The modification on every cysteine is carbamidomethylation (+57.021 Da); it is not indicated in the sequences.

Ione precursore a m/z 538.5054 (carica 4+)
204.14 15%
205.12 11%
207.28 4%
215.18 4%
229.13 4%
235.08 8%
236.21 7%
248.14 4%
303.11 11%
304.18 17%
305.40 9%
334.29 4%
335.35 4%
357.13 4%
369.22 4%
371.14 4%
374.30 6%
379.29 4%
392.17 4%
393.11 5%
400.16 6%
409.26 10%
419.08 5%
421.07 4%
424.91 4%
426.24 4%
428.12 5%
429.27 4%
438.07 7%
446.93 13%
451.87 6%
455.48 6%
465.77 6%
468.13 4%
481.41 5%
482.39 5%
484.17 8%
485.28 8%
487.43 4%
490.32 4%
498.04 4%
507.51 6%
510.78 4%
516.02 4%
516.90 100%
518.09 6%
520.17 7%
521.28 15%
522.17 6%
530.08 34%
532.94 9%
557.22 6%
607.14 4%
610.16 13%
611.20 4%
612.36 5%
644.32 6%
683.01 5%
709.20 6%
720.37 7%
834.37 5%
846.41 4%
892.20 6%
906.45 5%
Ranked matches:
- AEQHSPHPNGYSHVAFGSTK (probable, 90%)
Modified residues: none; Calculated monoisotopic mass: 2149.9930 Da; Explained intensity: 9%; Bond coverage: 3 of 19; Organism: Bacillus subtilis; Precursor neutral mass: 2149.992 Da
What each peak is:
204.14 15% "?"
205.12 11% "?"
207.28 4% "?"
215.18 4% "?"
229.13 4% "?"
235.08 8% "?"
236.21 7% "?"
248.14 4% "y2"
303.11 11% "?"
304.18 17% "?"
305.40 9% "?"
334.29 4% "?"
335.35 4% "?"
357.13 4% "?"
369.22 4% "?"
371.14 4% "?"
374.30 6% "?"
379.29 4% "?"
392.17 4% "y4"
393.11 5% "?"
400.16 6% "?"
409.26 10% "?"
419.08 5% "?"
421.07 4% "?"
424.91 4% "?"
426.24 4% "?"
428.12 5% "?"
429.27 4% "?"
438.07 7% "?"
446.93 13% "?"
451.87 6% "?"
455.48 6% "?"
465.77 6% "?"
468.13 4% "?"
481.41 5% "?"
482.39 5% "?"
484.17 8% "?"
485.28 8% "?"
487.43 4% "?"
490.32 4% "?"
498.04 4% "?"
507.51 6% "?"
510.78 4% "?"
516.02 4% "?"
516.90 100% "?"
518.09 6% "?"
520.17 7% "?"
521.28 15% "y5-H2O"
522.17 6% "y5-H2O isotope"
530.08 34% "?"
532.94 9% "?"
557.22 6% "?"
607.14 4% "?"
610.16 13% "y6 or b11++"
611.20 4% "?"
612.36 5% "?"
644.32 6% "?"
683.01 5% "?"
709.20 6% "?"
720.37 7% "?"
834.37 5% "?"
846.41 4% "y8"
892.20 6% "?"
906.45 5% "?"

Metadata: Sample organism: Bacillus subtilis subsp. subtilis NCIB 3610 = ATCC 6051 = DSM 10. Sample details: strain: NCIB 3610; material: pellicle biofilm cells; time: 32 h. The sample was digested using trypsin. Fragmentation mode: HCD. Fragment masses are of low resolution, good to about 0.5 m/z.